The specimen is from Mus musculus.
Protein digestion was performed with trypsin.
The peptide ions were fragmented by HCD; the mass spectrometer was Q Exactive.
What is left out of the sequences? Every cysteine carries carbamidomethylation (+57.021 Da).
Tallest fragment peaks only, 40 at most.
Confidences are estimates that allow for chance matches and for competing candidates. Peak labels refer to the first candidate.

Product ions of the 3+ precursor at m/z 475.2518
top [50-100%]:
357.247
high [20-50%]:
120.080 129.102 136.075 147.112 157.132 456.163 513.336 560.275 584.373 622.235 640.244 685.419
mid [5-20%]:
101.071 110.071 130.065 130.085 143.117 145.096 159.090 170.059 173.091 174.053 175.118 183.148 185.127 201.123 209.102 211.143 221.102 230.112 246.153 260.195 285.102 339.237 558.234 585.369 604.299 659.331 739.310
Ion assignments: 147.112 y1 +K; 260.195 y2 +L; 357.247 y3 +P; 513.336 y5 +GV; 584.373 y6 +A; 685.419 y7 +T; 285.102 b2 +M(ox)H; 456.163 b5 +GGG; 640.244 b7 +PS; 739.310 b8 +V; 129.102 y1-H2O; 130.085 y1-NH3; 339.237 y3-H2O; 221.102 b2-CH4SO; 622.235 b7-H2O; 145.096 internal TA-CO; 173.091 internal TA; 183.148 internal PL-CO; 201.123 internal VT; 211.143 internal PL; 230.112 internal TAG; 110.071 immonium H
Match: M(ox)HGGGPSVTAGVPLK (prob. 99%)
Chemical formula: C61H102N18O19S
Backbone bonds with an ion: 9 of 14
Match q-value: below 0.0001
Source protein: Monofunctional C1-tetrahydrofolate synthase, mitochondrial (Mthfd1l, Q3V3R1)
Location: 748-762
Order not fixed by the main ion series: M1-H2, P6-S7, G11-V12